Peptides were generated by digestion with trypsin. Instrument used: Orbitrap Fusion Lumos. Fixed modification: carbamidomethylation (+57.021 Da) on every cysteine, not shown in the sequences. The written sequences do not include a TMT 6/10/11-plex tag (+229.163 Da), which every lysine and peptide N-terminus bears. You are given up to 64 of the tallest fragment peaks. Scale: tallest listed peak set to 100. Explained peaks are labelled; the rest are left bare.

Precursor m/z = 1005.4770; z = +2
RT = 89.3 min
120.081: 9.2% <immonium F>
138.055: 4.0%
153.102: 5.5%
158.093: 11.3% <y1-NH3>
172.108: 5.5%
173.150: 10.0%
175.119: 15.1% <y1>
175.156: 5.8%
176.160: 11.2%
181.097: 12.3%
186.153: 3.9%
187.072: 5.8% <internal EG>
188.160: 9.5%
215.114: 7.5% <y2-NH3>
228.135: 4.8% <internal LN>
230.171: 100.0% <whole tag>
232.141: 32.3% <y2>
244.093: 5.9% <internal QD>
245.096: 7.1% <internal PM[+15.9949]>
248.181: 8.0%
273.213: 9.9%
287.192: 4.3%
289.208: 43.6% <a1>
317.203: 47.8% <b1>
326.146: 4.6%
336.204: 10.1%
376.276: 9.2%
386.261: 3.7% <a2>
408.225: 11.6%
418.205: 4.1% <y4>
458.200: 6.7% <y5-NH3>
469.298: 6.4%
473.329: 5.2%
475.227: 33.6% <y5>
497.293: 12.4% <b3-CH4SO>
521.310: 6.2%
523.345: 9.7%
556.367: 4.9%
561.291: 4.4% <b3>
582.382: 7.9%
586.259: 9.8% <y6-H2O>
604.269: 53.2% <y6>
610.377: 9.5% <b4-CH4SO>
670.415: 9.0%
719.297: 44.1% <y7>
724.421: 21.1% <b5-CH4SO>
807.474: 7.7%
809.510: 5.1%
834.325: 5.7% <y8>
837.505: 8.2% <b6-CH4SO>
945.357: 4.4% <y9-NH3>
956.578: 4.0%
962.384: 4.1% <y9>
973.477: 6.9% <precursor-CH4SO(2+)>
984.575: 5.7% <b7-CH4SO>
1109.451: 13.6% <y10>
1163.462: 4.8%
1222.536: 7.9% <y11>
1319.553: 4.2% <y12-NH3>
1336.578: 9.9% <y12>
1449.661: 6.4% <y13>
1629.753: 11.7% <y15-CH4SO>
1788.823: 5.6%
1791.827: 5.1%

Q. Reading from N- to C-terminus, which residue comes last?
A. Arginine, symbol R.

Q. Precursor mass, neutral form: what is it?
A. 2008.939 Da, calculated as (m/z − 1.00728) × 2.

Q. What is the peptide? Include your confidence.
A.
- SPM[+15.9949]LNLFQDDEGGEGR, probability 99%